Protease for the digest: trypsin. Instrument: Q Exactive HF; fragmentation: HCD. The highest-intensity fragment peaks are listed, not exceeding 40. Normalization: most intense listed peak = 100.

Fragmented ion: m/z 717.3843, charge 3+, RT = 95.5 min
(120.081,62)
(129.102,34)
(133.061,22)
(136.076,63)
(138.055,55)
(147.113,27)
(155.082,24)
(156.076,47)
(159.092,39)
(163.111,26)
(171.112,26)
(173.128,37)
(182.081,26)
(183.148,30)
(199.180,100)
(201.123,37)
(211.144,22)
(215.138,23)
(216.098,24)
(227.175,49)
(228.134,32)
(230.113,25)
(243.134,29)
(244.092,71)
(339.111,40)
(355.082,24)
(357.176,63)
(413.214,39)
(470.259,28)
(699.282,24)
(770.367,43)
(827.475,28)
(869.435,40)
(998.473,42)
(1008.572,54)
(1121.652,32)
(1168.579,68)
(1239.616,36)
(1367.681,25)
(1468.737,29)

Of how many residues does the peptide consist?
Residues: 20.

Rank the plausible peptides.
ILNELVTGAAGLEVEDLHEK (confidence 99%)

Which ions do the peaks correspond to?
129.102 y1-18, 147.113 y1, 199.180 a2, 227.175 b2, 230.113 TGA internal, 357.176 LNE internal, 413.214 y3, 470.259 b4, 770.367 y6, 869.435 y7, 998.473 y8, 1168.579 y10, 1239.616 y11, 1367.681 y13, 1468.737 y14

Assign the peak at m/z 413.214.
That's y3 at m/z 413.214, in other words the last 3 residues (HEK), charge 1+.

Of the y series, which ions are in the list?
y1, y3, y6, y7, y8, y10, y11, y13 and y14.

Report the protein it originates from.
TELO2-interacting protein 1 homolog (TTI1, O43156), residues 525 to 544.

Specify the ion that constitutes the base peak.
You are looking at a2 at m/z 199.180, which corresponds to the first 2 residues (IL), charge 1+, minus CO.